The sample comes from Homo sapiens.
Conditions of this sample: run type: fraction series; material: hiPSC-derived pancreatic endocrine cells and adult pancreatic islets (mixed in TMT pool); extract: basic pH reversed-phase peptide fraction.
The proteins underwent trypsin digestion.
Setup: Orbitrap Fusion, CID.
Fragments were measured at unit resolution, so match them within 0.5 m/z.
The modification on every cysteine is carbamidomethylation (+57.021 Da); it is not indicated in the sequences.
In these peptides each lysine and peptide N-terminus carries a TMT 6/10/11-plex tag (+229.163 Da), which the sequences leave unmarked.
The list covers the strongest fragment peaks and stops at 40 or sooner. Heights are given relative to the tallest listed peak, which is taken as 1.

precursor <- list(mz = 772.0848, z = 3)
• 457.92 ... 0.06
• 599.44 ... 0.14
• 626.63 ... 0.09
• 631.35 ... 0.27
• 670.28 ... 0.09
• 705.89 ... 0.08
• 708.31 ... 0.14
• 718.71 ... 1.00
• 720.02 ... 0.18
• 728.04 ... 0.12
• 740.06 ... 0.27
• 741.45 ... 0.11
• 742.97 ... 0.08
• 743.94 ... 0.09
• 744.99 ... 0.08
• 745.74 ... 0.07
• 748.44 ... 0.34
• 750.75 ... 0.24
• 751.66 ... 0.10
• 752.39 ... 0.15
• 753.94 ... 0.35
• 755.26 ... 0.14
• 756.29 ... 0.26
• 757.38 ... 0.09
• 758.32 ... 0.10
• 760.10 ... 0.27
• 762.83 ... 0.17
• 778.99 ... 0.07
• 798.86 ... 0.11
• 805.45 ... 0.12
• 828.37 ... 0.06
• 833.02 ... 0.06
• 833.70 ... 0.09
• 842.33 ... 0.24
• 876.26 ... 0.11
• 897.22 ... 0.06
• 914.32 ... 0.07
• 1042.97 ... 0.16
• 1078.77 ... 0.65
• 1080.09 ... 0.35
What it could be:
#1 GEAAAERPGEAAVASSPSKA, 90%
PTMs: only the fixed ones | Calculated mass: 2313.2330 Da | Precursor mass error: -0.2 ppm | Cleavages seen: 8 of 19 | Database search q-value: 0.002 | From protein: Myristoylated alanine-rich C-kinase substrate (MARCKS, P29966) | Protein positions: 12-31 | Taxon: Homo sapiens | Measured neutral mass: 2313.233 Da | Termini: one end was not made by the enzyme | Residues the ladder does not order: G1-E6, P8-E10, P17-A20
Explained peaks:
* 457.92 = b7++
* 599.44 = b10++
* 631.35 = y4
* 670.28 = b12++
* 720.02 = b13++
* 755.26 = b14++
* 758.32 = b6
* 778.99 = y14++
* 798.86 = b15++
* 805.45 = y6
* 842.33 = b16++